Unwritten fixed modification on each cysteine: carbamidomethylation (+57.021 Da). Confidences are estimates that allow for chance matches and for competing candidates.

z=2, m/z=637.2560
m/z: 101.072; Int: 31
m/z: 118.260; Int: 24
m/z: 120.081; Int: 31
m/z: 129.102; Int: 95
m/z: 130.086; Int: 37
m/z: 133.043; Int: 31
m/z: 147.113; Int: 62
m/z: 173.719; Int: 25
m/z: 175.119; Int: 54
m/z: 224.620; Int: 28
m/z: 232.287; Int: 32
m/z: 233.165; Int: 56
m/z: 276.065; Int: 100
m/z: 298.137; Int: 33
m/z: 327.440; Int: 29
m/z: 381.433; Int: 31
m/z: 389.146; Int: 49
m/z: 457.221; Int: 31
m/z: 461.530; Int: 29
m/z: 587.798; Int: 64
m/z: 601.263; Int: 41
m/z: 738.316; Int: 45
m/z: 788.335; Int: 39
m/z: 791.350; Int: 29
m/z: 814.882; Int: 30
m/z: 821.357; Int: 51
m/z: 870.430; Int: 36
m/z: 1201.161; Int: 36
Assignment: DCIM(+15.99)HGYM(+15.99)SK, firm, 99%
Monoisotopic mass: 1272.4937 Da
Share of listed intensity explained: 43%
Backbone bonds with an ion: 5 of 9
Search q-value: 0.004
Protein: Beta-adrenergic receptor kinase 1 (GRK2, P25098)
Organism: Homo sapiens
Neutral mass: 1272.497 Da
Residues whose order the peaks leave open: D1-C2, G6-S9
Ions assigned:
m/z: 101.072; Int: 31 (?)
m/z: 118.260; Int: 24 (?)
m/z: 120.081; Int: 31 (?)
m/z: 129.102; Int: 95 (y1-H2O)
m/z: 130.086; Int: 37 (y1-NH3)
m/z: 133.043; Int: 31 (Imm-C(cam))
m/z: 147.113; Int: 62 (y1)
m/z: 173.719; Int: 25 (?)
m/z: 175.119; Int: 54 (?)
m/z: 224.620; Int: 28 (?)
m/z: 232.287; Int: 32 (?)
m/z: 233.165; Int: 56 (?)
m/z: 276.065; Int: 100 (b2)
m/z: 298.137; Int: 33 (?)
m/z: 327.440; Int: 29 (?)
m/z: 381.433; Int: 31 (?)
m/z: 389.146; Int: 49 (b3)
m/z: 457.221; Int: 31 (?)
m/z: 461.530; Int: 29 (?)
m/z: 587.798; Int: 64 (?)
m/z: 601.263; Int: 41 (y5)
m/z: 738.316; Int: 45 (y6)
m/z: 788.335; Int: 39 (?)
m/z: 791.350; Int: 29 (?)
m/z: 814.882; Int: 30 (?)
m/z: 821.357; Int: 51 (y7-CH4SO)
m/z: 870.430; Int: 36 (?)
m/z: 1201.161; Int: 36 (?)

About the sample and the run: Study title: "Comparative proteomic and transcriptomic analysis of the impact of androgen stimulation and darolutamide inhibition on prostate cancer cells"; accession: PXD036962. The sample derives from Homo sapiens. Experimental condition: strain: VCaP; material: prostate cancer cell line. The proteins were cleaved with trypsin. MS2 spectra: HCD, acquired on Q Exactive Plus.